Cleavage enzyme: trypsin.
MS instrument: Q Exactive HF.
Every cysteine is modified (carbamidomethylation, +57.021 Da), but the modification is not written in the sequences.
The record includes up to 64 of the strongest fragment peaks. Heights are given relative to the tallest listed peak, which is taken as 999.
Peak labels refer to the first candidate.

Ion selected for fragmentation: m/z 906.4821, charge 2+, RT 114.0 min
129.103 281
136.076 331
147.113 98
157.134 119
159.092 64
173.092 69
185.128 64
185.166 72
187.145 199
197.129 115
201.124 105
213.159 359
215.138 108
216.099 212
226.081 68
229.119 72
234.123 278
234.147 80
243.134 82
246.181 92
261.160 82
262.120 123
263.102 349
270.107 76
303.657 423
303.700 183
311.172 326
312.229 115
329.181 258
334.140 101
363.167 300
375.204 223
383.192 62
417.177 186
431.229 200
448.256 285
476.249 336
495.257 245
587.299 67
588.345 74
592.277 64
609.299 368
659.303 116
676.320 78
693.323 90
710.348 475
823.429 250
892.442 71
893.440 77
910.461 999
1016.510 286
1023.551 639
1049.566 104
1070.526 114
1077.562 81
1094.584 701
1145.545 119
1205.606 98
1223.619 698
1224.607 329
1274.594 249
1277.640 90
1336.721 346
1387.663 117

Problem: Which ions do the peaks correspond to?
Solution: 129.103 [y1-H2O], 147.113 [y1], 157.134 [int AI-CO], 185.128 [int AI], 187.145 [a2], 197.129 [b2-H2O], 201.124 [int IS], 215.138 [b2], 216.099 [int TN], 234.123 [int NF-CO], 234.147 [y2], 243.134 [int LE], 261.160 [int FL], 262.120 [int NF], 311.172 [b3-H2O], 329.181 [b3], 363.167 [int TNF], 375.204 [int NFL], 448.256 [a4], 476.249 [b4], 495.257 [y4], 592.277 [y5-NH3], 609.299 [y5], 693.323 [y6-NH3], 710.348 [y6], 823.429 [y7], 892.442 [y8-H2O], 893.440 [y8-NH3], 910.461 [y8], 1023.551 [y9], 1077.562 [y10-NH3], 1094.584 [y10], 1205.606 [y11-H2O], 1223.619 [y11], 1336.721 [y12]

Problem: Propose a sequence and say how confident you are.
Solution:
1) LTNFLEAISLTNNFSK, very high

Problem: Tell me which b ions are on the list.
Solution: b2, b3 and b4.